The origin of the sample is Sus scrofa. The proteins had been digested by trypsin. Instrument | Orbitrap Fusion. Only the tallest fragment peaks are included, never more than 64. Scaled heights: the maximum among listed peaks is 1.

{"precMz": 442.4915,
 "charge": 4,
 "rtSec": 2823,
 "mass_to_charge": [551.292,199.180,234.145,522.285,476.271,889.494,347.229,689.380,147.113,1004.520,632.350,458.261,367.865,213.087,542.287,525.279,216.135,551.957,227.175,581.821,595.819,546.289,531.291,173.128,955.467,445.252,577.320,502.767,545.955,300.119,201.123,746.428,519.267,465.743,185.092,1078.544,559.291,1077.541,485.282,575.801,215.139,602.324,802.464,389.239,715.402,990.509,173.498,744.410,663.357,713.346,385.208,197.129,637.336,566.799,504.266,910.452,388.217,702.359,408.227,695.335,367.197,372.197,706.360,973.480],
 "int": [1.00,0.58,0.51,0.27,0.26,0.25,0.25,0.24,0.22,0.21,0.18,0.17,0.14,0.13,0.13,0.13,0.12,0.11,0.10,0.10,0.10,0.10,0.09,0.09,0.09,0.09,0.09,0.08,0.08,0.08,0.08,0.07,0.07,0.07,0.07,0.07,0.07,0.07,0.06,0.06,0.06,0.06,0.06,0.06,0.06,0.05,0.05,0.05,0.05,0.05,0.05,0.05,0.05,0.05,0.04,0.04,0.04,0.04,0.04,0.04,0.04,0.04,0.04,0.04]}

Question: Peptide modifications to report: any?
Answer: Nope.

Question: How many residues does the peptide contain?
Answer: Number of residues: 15.

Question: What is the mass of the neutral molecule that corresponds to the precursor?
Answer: Result 1765.937 Da; calc: (m/z − 1.00728) × 4.

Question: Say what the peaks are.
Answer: 147.113 (y1+); 234.145 (y2+); 347.229 (y3+); 476.271 (y4+); 577.320 (y5+); 910.452 (y8+); 551.957 (y14+++); 201.123 (b2+); 485.282 (b4+); 632.350 (b5+); 522.285 (b9++); 595.819 (b10++); 216.135 (y2-H2O+); 458.261 (y4-H2O+); 637.336 (b11-H2O++); 173.128 (a2+); 372.197 (int SQR); 519.267 (int SQRF); 559.291 (int PKADF)

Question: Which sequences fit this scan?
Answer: LSQRFPKADFTEISK
Match confidence: firm, 99%

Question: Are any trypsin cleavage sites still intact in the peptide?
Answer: 2; cleavage was missed after R4 and K7.

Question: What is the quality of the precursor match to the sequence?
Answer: A theoretical m/z of 442.4913 puts the error at +0.3 ppm.

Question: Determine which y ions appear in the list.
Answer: y1, y2, y3, y4, y5, y8 and y14.